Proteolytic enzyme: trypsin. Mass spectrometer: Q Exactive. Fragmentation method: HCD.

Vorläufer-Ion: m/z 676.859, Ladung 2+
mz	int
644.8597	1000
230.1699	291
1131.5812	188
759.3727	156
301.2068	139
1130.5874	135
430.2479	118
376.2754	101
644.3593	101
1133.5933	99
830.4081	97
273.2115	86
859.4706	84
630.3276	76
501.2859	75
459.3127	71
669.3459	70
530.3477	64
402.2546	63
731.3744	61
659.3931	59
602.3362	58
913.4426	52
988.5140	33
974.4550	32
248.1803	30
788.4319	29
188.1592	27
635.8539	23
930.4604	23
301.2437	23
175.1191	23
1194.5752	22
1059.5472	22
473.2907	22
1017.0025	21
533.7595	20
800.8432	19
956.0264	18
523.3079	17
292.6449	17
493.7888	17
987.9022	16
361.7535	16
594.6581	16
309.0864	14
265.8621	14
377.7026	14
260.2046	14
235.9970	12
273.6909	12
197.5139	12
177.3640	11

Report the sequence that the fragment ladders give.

Since the precursor at m/z 676.859 has charge 2+, its neutral mass is 1351.703 Da.

b ions: N-terminus first, starting mass one proton (1.007):
b1 301.2068: +300.1995 = A with the terminal +229.16
b2 430.2479: +129.0411 = E
b3 501.2859: +71.0380 = A
b4 630.3276: +129.0417 = E
b5 759.3727: +129.0451 = E
b6 830.4081: +71.0354 = A
From the final b ion to the whole peptide (MH+ minus water): 504.29 = possibly K(+229.16) + M(+15.99)

Together the steps give (tmt)-AEAEEA[504.29 Da], with each open stretch written as its mass.

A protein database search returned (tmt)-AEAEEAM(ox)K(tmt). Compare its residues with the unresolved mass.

The gap of 504.29 is M(ox)K(tmt), calculated 504.293.
The peptide's calculated mass is 1351.706 Da.

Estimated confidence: 0.99
Fragment assignments:
ion	m/z
cleaved tag	230.1699
a1	273.2115
b1	301.2068
y1	376.2754
a2	402.2546
b2	430.2479
y2-CH4SO	459.3127
a3	473.2907
b3	501.2859
y2	523.3079
y3-CH4SO	530.3477
a4	602.3362
b4	630.3276
precursor-CH4SO++	644.8597
y4-CH4SO	659.3931
a5	731.3744
b5	759.3727
y5-CH4SO	788.4319
b6	830.4081
y6-CH4SO	859.4706
b7-CH4SO	913.4426
y7-CH4SO	988.5140